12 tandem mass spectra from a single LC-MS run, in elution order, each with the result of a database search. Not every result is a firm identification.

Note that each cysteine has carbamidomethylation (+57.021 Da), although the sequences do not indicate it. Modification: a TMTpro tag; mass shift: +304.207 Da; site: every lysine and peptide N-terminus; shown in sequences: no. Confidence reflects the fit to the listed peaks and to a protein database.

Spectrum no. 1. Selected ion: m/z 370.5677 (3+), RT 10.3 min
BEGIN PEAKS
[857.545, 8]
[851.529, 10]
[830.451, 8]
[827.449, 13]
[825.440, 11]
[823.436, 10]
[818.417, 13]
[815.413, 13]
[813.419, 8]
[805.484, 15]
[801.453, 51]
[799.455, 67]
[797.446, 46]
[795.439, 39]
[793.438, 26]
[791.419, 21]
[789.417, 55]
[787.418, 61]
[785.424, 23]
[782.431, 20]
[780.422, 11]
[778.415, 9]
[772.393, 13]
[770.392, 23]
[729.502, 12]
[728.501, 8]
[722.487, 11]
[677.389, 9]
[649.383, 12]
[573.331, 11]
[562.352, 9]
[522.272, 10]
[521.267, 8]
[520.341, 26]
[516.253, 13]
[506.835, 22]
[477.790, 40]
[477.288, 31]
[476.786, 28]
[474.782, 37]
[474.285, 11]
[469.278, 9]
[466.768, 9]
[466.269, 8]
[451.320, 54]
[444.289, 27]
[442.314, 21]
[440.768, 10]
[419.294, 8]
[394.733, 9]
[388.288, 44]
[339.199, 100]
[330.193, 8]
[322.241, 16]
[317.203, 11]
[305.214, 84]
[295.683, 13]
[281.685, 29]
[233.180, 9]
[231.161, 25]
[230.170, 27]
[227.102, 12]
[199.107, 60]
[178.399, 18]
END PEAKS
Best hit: no peptide assigned

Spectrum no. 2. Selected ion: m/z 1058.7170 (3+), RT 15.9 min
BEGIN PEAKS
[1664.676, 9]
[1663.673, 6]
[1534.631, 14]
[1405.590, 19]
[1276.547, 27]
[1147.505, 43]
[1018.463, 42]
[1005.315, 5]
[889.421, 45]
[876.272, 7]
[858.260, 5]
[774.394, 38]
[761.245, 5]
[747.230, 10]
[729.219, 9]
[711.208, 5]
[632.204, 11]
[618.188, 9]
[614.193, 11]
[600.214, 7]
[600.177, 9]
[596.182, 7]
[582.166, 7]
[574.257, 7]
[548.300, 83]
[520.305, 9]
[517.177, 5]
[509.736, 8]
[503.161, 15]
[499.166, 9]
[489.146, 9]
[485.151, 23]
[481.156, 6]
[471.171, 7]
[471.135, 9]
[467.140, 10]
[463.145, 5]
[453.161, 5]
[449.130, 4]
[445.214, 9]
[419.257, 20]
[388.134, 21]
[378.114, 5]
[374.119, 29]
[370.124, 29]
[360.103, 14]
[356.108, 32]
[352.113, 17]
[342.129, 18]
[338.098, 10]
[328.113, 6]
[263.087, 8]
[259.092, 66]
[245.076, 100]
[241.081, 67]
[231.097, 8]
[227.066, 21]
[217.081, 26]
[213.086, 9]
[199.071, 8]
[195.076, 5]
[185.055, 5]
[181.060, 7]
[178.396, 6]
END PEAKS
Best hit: unknown

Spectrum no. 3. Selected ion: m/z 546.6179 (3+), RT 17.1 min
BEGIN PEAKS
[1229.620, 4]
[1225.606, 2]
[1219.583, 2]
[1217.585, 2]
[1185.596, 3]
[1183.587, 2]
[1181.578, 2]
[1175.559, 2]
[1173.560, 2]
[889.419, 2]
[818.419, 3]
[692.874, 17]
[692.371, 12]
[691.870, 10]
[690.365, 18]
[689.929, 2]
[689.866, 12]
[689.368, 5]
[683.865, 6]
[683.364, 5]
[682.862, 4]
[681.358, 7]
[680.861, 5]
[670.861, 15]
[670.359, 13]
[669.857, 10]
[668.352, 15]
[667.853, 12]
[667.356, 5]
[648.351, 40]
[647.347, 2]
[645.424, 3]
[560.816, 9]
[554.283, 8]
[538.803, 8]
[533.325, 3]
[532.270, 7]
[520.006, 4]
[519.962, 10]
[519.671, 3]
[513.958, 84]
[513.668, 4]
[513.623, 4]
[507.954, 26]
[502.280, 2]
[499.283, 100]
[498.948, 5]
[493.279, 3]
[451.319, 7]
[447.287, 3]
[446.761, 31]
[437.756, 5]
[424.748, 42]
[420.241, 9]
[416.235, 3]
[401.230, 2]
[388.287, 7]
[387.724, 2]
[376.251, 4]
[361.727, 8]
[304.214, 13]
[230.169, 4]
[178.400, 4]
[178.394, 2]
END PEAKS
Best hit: DLDTS[+79.9663]DRK - 0.70 / DLDT[+79.9663]SDRK - 0.10 / something unlisted - 0.20
Too few site-determining ions to place the modification firmly.
Explained peaks (top candidate): y1 451.319, y2^2 304.214, y3^2 361.727, b1 420.241, b2 533.325, b3 648.351, y5-H3PO4^2 446.761, y7-H3PO4^2 560.816, b5-H3PO4 818.419, precursor-H3PO4^3 513.958

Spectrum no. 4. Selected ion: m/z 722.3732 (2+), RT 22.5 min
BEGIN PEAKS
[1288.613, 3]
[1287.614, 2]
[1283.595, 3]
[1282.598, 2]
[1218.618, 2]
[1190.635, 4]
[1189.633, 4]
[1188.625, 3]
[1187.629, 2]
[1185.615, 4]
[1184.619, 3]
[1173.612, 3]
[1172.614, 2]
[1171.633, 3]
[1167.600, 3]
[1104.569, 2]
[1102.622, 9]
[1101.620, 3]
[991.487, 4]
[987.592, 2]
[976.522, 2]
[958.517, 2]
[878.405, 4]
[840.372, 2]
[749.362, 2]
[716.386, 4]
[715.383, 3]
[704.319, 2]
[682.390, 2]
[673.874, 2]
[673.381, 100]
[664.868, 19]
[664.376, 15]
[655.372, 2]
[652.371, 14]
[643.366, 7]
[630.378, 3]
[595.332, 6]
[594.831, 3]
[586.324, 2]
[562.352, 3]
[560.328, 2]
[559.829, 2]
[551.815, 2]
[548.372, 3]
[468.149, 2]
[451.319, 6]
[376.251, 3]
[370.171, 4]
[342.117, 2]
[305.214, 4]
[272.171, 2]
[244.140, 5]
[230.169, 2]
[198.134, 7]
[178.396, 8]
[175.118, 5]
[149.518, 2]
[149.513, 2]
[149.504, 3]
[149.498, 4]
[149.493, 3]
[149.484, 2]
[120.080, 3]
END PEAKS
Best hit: AEEDEDK - 0.35 / something unlisted - 0.65
Explained peaks: y1 451.319, b1 376.251, b4 749.362, b5 878.405, whole tag 305.214

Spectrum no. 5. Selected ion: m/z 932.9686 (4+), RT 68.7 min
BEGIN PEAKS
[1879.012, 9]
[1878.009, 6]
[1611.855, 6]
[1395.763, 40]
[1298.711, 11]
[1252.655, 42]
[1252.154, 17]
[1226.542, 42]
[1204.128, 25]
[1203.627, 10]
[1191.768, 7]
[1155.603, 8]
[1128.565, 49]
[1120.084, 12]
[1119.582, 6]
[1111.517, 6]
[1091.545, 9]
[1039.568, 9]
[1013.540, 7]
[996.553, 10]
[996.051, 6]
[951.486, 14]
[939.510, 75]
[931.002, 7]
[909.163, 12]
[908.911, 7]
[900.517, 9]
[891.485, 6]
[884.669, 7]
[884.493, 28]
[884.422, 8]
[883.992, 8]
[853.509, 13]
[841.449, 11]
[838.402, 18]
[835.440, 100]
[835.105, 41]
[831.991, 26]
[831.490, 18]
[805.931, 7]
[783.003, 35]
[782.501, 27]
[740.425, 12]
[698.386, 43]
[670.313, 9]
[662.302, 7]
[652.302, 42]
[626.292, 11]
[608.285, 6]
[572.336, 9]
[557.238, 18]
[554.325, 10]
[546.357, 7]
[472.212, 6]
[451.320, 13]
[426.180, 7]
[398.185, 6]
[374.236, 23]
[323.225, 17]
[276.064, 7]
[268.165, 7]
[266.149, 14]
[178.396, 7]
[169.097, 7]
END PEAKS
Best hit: no reliable match

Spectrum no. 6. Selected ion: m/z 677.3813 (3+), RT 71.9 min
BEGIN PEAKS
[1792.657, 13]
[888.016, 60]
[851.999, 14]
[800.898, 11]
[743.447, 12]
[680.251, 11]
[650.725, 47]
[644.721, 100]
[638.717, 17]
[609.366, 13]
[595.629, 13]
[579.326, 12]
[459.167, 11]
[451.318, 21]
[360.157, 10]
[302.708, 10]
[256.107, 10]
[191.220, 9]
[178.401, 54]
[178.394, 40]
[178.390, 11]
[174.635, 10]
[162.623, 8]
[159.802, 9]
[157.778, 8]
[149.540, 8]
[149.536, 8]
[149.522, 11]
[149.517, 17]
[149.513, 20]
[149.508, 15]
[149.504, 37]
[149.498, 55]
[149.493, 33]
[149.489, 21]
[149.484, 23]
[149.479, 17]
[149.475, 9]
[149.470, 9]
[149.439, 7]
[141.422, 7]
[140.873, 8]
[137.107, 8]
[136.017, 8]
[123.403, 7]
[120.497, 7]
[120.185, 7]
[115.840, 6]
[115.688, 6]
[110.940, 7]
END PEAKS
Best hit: unknown

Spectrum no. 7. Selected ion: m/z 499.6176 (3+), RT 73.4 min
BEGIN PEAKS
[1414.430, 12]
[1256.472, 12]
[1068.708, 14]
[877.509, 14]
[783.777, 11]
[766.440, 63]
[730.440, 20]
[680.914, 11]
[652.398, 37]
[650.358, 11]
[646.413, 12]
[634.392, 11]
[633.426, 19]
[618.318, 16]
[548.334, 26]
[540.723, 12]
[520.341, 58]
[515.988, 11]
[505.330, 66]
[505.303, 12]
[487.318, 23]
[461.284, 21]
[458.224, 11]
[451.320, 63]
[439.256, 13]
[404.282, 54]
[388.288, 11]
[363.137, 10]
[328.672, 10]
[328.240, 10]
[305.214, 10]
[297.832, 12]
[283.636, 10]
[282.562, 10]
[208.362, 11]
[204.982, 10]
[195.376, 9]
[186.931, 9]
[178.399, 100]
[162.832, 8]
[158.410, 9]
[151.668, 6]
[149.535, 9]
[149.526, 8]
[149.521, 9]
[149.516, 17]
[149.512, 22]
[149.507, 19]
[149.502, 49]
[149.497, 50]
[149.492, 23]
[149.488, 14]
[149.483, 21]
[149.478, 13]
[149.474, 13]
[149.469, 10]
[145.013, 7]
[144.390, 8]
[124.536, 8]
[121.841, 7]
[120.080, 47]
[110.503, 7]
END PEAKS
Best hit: VTFNLS[+79.9663]K - 0.95
Mods: phosphorylation on S6
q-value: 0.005
Explained peaks: y1 451.320, y2 618.318, b1 404.282, b2 505.330, b3 652.398, b4 766.440, y2-H3PO4 520.341, y3-H3PO4 633.426, b2-H2O 487.318, b3-H2O 634.392, imm(F) 120.080, whole tag 305.214

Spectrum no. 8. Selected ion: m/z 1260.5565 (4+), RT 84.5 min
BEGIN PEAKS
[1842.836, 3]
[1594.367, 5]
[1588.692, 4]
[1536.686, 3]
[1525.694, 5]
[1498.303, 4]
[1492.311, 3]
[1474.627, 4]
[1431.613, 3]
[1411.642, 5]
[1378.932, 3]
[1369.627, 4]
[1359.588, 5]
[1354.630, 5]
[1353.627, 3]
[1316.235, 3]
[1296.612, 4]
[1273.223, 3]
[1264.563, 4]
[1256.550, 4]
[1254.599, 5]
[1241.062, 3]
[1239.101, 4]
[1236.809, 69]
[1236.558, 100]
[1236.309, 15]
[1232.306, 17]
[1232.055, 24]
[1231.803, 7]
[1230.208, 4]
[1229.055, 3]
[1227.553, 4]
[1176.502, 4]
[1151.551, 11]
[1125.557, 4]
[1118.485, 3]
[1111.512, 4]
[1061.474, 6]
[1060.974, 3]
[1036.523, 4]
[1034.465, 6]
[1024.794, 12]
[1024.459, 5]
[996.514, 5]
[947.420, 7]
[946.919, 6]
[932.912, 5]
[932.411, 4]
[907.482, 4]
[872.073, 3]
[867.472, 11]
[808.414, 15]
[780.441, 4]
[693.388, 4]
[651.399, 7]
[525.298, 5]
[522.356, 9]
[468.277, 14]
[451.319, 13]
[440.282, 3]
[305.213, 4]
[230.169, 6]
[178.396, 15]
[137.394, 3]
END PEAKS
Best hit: no reliable match

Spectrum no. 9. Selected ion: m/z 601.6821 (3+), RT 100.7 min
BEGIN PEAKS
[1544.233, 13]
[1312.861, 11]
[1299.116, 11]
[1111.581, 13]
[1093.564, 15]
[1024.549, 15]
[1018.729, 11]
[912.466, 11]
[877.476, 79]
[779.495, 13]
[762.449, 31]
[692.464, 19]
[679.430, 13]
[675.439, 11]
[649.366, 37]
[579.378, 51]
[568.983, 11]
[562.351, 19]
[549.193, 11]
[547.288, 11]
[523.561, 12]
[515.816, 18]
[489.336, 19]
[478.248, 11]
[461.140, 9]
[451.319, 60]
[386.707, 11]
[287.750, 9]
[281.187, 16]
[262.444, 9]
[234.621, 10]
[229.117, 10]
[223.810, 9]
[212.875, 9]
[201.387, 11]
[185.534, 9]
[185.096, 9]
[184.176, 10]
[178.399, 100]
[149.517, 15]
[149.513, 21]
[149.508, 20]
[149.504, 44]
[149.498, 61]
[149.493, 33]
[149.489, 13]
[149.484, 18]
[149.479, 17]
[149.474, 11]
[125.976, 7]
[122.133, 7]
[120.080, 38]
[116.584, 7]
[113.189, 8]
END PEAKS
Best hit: IACLDFSLQK - 0.99
Mods: only the fixed ones
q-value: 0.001
Explained peaks: y1 451.319, y2 579.378, y3 692.464, y4 779.495, b2 489.336, b3 649.366, b4 762.449, b5 877.476, b6 1024.549, b7 1111.581, y2-NH3 562.351, y3-NH3 675.439, b7-H2O 1093.564, imm(F) 120.080

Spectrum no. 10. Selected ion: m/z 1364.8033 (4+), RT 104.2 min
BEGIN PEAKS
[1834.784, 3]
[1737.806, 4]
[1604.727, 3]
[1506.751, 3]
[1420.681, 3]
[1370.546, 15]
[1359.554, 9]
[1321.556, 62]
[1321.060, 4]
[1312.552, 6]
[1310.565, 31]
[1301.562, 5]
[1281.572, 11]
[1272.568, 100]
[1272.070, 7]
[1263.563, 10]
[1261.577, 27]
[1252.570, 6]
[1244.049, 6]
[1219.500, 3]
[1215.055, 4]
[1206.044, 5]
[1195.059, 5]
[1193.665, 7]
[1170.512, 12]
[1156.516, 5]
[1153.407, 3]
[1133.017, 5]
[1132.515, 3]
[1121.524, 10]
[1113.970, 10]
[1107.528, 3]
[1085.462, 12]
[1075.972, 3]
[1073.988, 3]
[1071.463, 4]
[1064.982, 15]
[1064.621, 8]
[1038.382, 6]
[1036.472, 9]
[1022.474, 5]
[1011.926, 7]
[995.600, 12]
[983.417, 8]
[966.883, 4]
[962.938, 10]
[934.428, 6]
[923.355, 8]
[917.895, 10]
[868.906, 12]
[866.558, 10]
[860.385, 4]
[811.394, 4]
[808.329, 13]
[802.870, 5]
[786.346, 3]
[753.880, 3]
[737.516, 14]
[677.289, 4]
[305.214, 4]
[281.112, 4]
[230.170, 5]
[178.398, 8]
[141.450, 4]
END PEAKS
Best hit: no peptide assigned

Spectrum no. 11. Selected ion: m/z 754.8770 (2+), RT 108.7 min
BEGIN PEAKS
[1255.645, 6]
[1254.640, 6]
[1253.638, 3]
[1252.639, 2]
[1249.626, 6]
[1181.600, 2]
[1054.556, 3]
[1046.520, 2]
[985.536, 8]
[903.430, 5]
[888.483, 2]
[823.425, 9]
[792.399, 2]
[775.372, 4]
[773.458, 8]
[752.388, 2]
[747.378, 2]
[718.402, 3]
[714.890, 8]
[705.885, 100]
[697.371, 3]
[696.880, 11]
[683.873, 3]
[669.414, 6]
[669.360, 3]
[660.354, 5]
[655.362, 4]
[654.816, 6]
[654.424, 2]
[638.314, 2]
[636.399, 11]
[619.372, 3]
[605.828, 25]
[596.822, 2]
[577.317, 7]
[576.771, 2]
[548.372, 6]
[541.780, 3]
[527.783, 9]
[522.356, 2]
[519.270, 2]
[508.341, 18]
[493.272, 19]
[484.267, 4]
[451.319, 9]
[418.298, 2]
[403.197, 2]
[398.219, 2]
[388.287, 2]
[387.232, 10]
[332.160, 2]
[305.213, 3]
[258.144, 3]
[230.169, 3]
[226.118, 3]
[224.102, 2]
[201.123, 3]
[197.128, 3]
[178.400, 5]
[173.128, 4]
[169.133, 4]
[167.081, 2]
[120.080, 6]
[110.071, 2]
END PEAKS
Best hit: unassigned

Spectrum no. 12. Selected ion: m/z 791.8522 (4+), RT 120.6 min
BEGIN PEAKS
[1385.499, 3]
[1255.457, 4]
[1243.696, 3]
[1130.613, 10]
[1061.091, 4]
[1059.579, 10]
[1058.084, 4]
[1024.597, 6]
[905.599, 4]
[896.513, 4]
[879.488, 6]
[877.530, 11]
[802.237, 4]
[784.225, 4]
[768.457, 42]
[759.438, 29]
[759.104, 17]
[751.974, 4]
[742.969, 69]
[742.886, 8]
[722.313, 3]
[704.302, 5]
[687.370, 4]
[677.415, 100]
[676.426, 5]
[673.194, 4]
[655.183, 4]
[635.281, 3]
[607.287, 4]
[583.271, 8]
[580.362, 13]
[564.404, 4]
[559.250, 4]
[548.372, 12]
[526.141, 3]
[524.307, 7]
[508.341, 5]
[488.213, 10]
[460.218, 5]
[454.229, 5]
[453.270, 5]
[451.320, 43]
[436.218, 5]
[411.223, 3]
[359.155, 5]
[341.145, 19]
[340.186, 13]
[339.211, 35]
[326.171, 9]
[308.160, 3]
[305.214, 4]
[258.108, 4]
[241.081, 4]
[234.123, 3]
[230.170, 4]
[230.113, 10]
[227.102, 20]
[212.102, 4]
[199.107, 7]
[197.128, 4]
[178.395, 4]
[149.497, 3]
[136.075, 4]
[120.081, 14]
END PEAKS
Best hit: not identified

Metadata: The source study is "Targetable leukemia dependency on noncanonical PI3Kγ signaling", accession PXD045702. This sample is of Homo sapiens origin. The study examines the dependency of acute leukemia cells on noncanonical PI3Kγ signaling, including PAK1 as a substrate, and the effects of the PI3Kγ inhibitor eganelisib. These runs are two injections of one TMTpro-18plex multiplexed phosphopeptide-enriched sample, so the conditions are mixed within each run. Sample details: extract: phosphopeptide enrichment (Fe-NTA). The digesting enzyme was trypsin. The instrument in this experiment was Orbitrap Fusion Lumos; ions were fragmented by HCD.